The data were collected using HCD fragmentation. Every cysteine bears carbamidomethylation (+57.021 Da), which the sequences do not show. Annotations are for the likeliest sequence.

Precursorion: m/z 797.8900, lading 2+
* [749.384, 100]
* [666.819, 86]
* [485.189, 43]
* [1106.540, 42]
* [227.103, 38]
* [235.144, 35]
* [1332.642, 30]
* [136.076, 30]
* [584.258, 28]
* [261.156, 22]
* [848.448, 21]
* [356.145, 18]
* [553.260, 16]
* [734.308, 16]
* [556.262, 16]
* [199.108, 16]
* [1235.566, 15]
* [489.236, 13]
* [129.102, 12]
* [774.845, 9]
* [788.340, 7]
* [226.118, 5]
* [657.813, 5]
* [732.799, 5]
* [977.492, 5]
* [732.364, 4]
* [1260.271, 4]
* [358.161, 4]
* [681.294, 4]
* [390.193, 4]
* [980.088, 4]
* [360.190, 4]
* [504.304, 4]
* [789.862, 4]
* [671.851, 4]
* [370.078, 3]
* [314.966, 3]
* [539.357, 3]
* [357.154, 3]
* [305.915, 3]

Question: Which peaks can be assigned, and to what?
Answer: y2 at 261.156; y3 at 390.193; y4 at 553.260; y6 at 749.384; y7 at 848.448; y8 at 977.492; y9 at 1106.540; y10 at 1235.566; y11 at 1332.642; y11 2+ at 666.819; b3 at 360.190; b4 at 489.236; y1-H2O at 129.102; y6-NH3 at 732.364; y11-H2O 2+ at 657.813; a2 at 235.144; internal-PQ(deam)-CO at 199.108; internal-PQ(deam) at 227.103; internal-PQ(deam)E at 356.145; internal-EEV at 358.161; internal-PQ(deam)EE at 485.189; internal-PQ(deam)EEV at 584.258; Y immonium at 136.076

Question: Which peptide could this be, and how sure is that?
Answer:
1) YVPQ(deam)EEVPVYENK (99%)